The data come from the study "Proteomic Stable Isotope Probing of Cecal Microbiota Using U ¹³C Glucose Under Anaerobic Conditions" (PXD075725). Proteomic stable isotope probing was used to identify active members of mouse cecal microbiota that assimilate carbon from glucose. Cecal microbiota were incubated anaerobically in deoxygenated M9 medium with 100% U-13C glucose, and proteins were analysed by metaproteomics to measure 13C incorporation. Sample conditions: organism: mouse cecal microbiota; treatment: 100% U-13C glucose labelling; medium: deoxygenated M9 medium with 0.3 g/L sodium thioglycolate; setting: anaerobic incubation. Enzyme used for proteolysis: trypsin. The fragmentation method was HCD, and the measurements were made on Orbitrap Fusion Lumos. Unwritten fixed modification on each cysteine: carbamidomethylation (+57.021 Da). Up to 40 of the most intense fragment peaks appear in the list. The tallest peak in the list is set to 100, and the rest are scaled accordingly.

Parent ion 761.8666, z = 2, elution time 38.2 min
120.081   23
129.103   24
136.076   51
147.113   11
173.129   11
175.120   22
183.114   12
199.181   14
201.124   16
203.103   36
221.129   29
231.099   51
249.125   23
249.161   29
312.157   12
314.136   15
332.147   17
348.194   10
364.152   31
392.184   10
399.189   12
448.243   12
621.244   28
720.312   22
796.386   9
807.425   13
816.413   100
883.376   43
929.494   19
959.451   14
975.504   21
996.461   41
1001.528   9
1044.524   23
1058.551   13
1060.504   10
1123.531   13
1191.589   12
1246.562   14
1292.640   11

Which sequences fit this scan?
1) TETFDLPAAETAEK (prob. 99%)

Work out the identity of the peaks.
816.41 [y8+] | 231.10 [b2+] | 203.10 [a2+] | 364.15 [int TFD] | 129.10 [y1-H2O+] | 120.08 [F immonium] | 1044.52 [y10+] | 929.49 [y9+] | 332.15 [b3+] | 314.14 [b3-H2O+] | 448.24 [y4+] | 1191.59 [y11+] | 1292.64 [y12+] | 147.11 [y1+]